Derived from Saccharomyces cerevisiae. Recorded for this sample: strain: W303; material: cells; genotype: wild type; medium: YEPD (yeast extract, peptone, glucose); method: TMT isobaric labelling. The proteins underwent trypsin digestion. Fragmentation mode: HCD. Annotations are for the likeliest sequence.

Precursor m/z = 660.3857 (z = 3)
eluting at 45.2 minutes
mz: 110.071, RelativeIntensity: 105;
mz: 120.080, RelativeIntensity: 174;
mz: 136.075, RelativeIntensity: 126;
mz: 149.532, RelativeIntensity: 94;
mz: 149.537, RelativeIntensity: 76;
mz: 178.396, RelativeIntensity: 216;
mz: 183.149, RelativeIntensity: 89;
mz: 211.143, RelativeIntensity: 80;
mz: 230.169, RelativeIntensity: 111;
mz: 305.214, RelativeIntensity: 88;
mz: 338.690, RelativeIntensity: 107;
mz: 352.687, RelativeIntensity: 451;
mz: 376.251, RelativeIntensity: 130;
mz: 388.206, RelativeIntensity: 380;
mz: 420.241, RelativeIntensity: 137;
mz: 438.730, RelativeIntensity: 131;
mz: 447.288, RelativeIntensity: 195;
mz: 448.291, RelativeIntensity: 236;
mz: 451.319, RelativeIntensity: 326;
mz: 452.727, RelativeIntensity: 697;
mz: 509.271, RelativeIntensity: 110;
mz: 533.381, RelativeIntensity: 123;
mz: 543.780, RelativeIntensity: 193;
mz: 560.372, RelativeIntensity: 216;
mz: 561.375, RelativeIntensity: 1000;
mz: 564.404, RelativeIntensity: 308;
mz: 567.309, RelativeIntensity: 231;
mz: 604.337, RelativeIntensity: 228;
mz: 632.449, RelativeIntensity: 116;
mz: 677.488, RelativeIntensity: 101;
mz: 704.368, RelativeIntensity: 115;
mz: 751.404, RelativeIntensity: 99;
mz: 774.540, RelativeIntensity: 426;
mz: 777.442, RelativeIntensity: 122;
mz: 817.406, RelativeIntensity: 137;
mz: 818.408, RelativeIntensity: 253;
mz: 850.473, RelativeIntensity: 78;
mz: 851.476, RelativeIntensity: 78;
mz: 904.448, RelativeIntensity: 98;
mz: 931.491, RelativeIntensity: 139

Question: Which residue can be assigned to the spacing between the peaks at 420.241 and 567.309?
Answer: Gap: 147.068 | Match: phenylalanine (F) | Residue mass: 147.068

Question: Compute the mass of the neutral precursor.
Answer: Result 1978.135 Da; calc: (m/z − 1.00728) × 3.

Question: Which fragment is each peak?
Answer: 451.32 = y1 | 564.40 = y2 | 677.49 = y3 | 774.54 = y4 | 420.24 = b1 | 567.31 = b2 | 704.37 = b3 | 352.69 = b3²⁺ | 388.21 = b4²⁺ | 904.45 = b5 | 452.73 = b5²⁺ | 509.27 = b6²⁺ | 543.78 = b7-H2O²⁺ | 183.15 = internal PL-CO | 211.14 = internal PL | 110.07 = immonium H | 120.08 = immonium F | 305.21 = cleaved tag

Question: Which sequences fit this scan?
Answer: [TMTpro]-DFHAELSTPLLK[TMTpro]
Chance of being right: 99%